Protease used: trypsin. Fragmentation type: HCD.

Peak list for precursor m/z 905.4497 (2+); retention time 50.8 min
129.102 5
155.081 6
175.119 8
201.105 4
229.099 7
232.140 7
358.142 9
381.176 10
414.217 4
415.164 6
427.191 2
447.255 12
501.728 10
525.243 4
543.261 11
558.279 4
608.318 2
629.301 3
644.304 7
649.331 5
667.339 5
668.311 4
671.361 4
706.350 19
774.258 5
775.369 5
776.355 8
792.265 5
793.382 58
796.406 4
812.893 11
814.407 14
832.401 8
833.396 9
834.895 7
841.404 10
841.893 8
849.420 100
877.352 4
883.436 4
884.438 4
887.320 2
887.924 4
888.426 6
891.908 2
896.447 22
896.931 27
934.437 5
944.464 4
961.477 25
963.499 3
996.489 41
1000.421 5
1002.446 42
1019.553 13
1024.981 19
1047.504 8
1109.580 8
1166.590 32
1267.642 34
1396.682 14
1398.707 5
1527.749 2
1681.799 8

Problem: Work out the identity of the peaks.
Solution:
- y1 +R, 175.119
- y5, 608.318
- y8 +PGS, 849.420
- y9 +F, 996.489
- y10 +L, 1109.580
- y11 +G, 1166.590
- y12 +T, 1267.642
- y13 +E, 1396.682
- y14 +M, 1527.749
- y15^2 +P, 812.893
- y16 +G, 1681.799
- y16^2, 841.404
- b4, 414.217
- b5 +E, 543.261
- b6 +T, 644.304
- b8 +GL, 814.407
- b9 +F, 961.477
- b11^2 +PG, 558.279
- y8-NH3, 832.401
- b5-H2O, 525.243
- b8-H2O, 796.406
- b9-NH3, 944.464
- prec-H2O^2, 896.447
- prec-NH3^2, 896.931
- int. GP, 155.081
- int. PM-CO, 201.105
- int. PM, 229.099
- int. PME, 358.142
- int. GPME, 415.164
- int. PGSNA, 427.191

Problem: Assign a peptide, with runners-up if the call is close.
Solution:
* KGPMETGLFPGSNATFR: 99%

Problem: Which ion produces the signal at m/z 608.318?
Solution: m/z 608.318 = y5; the last 5 residues (NATFR), charge 1+.